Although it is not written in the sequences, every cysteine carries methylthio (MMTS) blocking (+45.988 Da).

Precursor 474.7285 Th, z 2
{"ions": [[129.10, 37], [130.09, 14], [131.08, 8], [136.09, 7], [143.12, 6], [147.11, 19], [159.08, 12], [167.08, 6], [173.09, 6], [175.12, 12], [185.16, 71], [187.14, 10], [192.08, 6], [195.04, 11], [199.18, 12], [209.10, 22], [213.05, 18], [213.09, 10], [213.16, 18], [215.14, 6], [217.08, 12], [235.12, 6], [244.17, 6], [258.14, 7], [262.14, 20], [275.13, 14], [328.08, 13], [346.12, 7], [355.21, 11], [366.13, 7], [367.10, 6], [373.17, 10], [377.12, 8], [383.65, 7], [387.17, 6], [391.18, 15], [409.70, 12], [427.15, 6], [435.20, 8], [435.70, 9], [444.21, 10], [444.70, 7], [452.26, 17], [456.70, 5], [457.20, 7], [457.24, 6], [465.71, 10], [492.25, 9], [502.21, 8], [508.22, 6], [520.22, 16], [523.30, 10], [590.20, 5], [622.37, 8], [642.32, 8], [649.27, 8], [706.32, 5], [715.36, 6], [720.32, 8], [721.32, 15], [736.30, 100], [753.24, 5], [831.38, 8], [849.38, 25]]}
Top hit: VLSEEEDK (99%)
Calculated monoisotopic mass: 947.4448 Da | Bonds covered: 7 of 7 | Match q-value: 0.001 | Neutral mass: 947.442 Da
Peak annotations:
147.11 y1
262.14 y2
391.18 y3
520.22 y4
649.27 y5
736.30 y6
849.38 y7
213.16 b2
129.10 y1-H2O
130.09 y1-NH3
373.17 y3-H2O
502.21 y4-H2O
831.38 y7-H2O
185.16 a2
217.08 internal-SE
346.12 internal-SEE

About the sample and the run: Sampled organism(s): Marchantia polymorpha. Enzyme used for proteolysis: trypsin. Instrument used: Orbitrap Exploris 480. Fragmentation used: HCD.